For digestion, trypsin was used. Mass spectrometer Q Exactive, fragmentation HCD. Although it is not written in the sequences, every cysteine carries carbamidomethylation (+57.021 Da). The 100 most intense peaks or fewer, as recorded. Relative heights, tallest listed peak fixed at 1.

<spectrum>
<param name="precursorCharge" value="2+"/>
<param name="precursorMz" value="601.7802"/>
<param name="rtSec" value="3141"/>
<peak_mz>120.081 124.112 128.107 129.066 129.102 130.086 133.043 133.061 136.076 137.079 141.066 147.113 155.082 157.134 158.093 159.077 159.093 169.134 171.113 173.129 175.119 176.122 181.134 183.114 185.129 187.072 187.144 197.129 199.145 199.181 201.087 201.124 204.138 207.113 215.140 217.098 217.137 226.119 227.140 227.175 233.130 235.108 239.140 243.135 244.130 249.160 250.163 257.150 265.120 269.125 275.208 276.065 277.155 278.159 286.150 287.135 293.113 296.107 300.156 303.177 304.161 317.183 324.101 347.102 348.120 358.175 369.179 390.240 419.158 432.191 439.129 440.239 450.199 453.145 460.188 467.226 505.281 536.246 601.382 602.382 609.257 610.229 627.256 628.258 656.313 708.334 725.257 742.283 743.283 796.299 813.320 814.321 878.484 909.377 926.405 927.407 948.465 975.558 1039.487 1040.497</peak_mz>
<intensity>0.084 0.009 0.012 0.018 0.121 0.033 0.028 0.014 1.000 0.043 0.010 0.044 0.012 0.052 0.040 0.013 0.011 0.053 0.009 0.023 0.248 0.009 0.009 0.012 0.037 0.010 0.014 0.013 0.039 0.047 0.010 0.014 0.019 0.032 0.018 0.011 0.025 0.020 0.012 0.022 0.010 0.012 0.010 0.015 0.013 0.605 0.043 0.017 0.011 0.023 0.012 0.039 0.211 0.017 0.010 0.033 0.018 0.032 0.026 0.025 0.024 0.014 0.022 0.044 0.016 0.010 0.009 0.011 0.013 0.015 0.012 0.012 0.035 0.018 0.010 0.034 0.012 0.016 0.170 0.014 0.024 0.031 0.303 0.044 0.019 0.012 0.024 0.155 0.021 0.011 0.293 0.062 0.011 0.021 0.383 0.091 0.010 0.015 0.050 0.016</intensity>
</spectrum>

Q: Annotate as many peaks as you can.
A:
- y1, 175.119
- y2, 304.161
- y3, 467.226
- y4, 627.256
- y5, 742.283
- y6, 813.320
- y7, 926.405
- y8, 1039.487
- b2, 277.155
- b3, 390.240
- y1-NH3, 158.093
- y2-H2O, 286.150
- y2-NH3, 287.135
- y3-NH3, 450.199
- y4-NH3, 610.229
- y5-NH3, 725.257
- y6-NH3, 796.299
- y7-NH3, 909.377
- a2, 249.160
- int. LA-CO, 157.134
- int. AD-CO, 159.077
- int. LA, 185.129
- int. AD, 187.072
- int. LL-CO, 199.181
- int. LL, 227.175
- int. YE-CO, 265.120
- int. DC, 276.065
- int. YE, 293.113
- int. CY-CO, 296.107
- int. LAD, 300.156
- int. CY, 324.101
- int. ADC, 347.102
- int. DCY, 439.129
- int. CYE, 453.145
- int. LADC, 460.188
- C(cam) immonium, 133.043
- Y immonium, 136.076
- Y immonium M+1, 137.079
- y1 M+1, 176.122
- a2 M+1, 250.163
- b2 M+1, 278.159
- y4 M+1, 628.258
- y5 M+1, 743.283
- y6 M+1, 814.321
- y7 M+1, 927.407
- y8 M+1, 1040.497

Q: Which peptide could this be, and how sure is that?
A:
#1 YLLADCYER, very strong

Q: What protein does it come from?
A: TPR domain protein (TDE_1125, Q73NM7), residues 281 to 289.